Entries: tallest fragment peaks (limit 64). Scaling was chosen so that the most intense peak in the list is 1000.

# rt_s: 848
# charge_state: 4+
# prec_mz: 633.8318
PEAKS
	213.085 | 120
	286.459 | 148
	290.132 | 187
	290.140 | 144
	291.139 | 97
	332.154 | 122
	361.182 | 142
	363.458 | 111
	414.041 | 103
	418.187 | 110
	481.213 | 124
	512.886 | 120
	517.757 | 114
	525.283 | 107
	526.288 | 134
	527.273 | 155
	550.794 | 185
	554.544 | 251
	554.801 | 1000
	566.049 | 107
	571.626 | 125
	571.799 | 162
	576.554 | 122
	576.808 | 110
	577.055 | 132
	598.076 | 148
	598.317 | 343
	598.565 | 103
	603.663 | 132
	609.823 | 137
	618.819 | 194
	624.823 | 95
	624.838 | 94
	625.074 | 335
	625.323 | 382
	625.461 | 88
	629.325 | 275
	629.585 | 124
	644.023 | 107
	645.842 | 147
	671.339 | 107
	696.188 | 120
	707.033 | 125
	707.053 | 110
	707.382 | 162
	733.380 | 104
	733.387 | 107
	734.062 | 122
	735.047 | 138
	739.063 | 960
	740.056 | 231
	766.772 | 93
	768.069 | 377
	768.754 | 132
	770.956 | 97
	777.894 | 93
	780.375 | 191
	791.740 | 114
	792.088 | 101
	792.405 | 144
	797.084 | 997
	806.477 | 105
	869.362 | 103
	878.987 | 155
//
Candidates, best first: {"[Acetyl]-TSSPVSRVVYNGKRNSSPRSPTN": "90%"}
Mods: acetylation on the N-terminus; Elemental formula: C105H174N36O37; Precursor error: +5.5 ppm; Bonds covered: 6 of 22; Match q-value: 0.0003; Protein match: Mapk-regulated corepressor-interacting protein 1 (Mcrip1, Q3UGS4); Location: 2-24; Precursor neutral mass: 2531.298 Da; Order taken from the database: P4-R14, N15-S17, P18-R19, S20-N23
Fragment annotation: 418.187 y4+, 671.339 y6+ +PR, 739.063 y20+++, 554.544 y20++++, 768.069 y21+++ +S, 797.084 y22+++ +S, 525.283 b14+++, 780.375 y14-H2O++, 213.085 b2-H2O+, 550.794 b10-H2O++, 290.132 a3+, 629.325 precursor-H2O++++

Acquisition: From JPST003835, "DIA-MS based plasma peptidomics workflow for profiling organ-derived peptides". The sample comes from Mus musculus. Prep note: protease digestion skipped. The experiment used timsTOF HT as its mass spectrometer.